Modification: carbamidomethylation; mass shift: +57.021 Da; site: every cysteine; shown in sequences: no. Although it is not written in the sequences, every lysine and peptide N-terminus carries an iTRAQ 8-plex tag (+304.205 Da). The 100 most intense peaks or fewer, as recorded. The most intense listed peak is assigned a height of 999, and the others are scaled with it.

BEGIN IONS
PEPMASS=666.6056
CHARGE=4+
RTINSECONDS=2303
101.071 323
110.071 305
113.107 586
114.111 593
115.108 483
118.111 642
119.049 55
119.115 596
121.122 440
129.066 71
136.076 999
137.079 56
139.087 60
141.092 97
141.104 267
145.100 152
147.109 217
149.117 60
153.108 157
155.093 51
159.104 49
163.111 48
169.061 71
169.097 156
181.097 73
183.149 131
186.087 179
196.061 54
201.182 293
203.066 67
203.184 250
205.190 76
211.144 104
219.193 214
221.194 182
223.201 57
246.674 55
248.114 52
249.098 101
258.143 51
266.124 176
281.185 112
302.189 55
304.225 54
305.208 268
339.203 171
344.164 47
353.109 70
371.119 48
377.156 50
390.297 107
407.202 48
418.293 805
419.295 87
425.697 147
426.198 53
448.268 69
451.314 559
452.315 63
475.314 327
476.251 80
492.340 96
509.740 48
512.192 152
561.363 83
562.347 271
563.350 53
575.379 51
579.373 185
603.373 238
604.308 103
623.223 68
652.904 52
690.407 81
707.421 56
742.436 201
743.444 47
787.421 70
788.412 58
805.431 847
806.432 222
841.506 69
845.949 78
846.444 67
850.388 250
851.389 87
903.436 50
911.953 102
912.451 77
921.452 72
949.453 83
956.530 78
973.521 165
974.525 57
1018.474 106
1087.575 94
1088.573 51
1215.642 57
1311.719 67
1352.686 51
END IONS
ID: LGQSDPAPLQHQMDVYQK
Posterior probability: 99%
PTMs: only the fixed ones
Formula: C103[13C]14H187N31[15N]2O35S
Theoretical neutral mass: 2662.3998 Da
Intensity explained: 72%
Bond coverage: 14 of 17
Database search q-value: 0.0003
Protein: Transketolase (TKT, A0A8C2SJN3)
Protein positions: 187-204
Precursor neutral mass: 2662.393 Da
Annotated peaks: {"101.071": "immonium Q", "110.071": "immonium H", "113.107": "tag reporter", "114.111": "tag reporter", "115.108": "tag reporter", "118.111": "tag reporter", "119.115": "tag reporter", "121.122": "tag reporter", "136.076": "immonium Y", "137.079": "immonium Y M+1", "169.097": "int PA", "183.149": "int PL-CO", "186.087": "int GQ", "203.066": "int SD", "211.144": "int PL", "266.124": "int QH", "305.208": "intact tag", "339.203": "int PLQ", "390.297": "a1", "418.293": "b1", "419.295": "b1 M+1", "451.314": "y1", "452.315": "y1 M+1", "475.314": "b2", "512.192": "int HQMD", "561.363": "y2-H2O", "562.347": "y2-NH3", "563.350": "y2-NH3 M+1", "575.379": "a3", "579.373": "y2", "603.373": "b3", "690.407": "b4", "742.436": "y3", "743.444": "y3 M+1", "787.421": "b5-H2O", "788.412": "b5-NH3", "805.431": "b5", "806.432": "b5 M+1", "841.506": "y4", "845.949": "y11++", "846.444": "y11++ M+1", "903.436": "b14-NH3++", "911.953": "b14++", "912.451": "b14++ M+1", "956.530": "y5", "973.521": "b7", "974.525": "b7 M+1", "1087.575": "y6", "1088.573": "y6 M+1", "1215.642": "y7", "1311.719": "b10", "1352.686": "y8"}

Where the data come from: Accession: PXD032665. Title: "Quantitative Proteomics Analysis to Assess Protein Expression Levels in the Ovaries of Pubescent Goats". Organism(s): Capra hircus. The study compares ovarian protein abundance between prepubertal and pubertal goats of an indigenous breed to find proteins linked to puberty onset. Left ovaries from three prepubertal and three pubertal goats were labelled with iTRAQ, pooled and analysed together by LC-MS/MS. Digestion of the proteins employed trypsin. Run on Q Exactive HF.